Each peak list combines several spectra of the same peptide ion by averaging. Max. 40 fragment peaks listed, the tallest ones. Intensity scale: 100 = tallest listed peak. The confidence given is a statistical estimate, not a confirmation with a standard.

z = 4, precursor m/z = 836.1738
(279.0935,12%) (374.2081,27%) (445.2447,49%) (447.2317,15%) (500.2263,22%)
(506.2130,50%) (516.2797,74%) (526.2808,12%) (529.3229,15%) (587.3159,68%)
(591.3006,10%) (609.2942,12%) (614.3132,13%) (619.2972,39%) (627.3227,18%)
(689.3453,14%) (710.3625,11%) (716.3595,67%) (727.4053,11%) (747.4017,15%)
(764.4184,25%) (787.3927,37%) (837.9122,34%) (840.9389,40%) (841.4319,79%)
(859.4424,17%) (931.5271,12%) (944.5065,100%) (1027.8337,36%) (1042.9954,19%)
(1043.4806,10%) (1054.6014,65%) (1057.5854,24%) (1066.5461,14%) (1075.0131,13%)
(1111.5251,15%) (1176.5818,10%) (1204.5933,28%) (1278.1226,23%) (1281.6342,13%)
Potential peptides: {"FLWVMRPDIVSSDDPRPLPEGFAEAAAAAGR": 0.90}
Mods: none; Formula: C150H229N41O44S; Calculated mass: 3340.6663 Da; Residues whose order the peaks leave open: F1-L2, V4-V10, S11-D14, P15-L18, P19-G21, A28-R31
Annotated peaks: 374.2081 is y4, 445.2447 is y5, 447.2317 is b3, 500.2263 is internal-MRPD, 516.2797 is y6, 587.3159 is y7, 609.2942 is y13^2, 716.3595 is y8, 787.3927 is y9, 840.9389 is y17^2, 841.4319 is y17^2 iso1, 1027.8337 is y29^3, 1042.9954 is y21^2, 1043.4806 is y21^2 iso1, 1204.5933 is b21^2, 1278.1226 is b22^2

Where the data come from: The sample material stems from Zea mays. For these spectra the fragmentation method was CID.